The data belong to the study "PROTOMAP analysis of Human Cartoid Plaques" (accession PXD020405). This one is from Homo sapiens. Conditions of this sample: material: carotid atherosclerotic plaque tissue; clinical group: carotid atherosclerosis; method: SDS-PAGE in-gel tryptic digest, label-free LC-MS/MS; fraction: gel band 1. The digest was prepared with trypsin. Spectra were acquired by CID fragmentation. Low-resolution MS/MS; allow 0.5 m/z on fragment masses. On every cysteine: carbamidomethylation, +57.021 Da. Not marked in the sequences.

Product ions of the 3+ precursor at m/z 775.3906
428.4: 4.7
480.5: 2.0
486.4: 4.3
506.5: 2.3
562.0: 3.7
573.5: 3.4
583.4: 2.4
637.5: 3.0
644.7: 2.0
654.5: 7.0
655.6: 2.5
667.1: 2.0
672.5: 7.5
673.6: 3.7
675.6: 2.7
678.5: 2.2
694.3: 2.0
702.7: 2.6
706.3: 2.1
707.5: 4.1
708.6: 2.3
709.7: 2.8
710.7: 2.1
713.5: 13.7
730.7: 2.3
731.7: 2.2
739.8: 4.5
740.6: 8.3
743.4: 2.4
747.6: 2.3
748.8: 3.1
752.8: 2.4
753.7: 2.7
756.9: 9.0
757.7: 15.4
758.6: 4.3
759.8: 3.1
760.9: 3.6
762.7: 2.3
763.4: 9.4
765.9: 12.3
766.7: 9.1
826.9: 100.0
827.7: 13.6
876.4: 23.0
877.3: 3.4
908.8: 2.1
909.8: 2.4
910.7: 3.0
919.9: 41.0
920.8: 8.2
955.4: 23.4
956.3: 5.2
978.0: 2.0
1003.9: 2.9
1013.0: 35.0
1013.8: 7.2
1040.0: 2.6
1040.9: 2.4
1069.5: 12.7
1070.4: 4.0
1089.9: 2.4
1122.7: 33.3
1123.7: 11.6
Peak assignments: 743.4 -> y7, 826.9 -> y15++, 876.4 -> y16++, 919.9 -> y17++, 1069.5 -> y20++, 756.9 -> y21+++, 486.4 -> b5, 573.5 -> b6, 672.5 -> b7, 1089.9 -> b21++, 654.5 -> b7-H2O, 1122.7 -> b11-H2O, 1013.0 -> y19++ or y9, 655.6 -> b7-H2O M+1, 673.6 -> b7 M+1, 1123.7 -> b11-H2O M+1
Proposed peptides:
* GEIDASVPELEGDLRGPQ[+0.9840]VDVK (prob. 35%)
Measured neutral mass: 2323.150 Da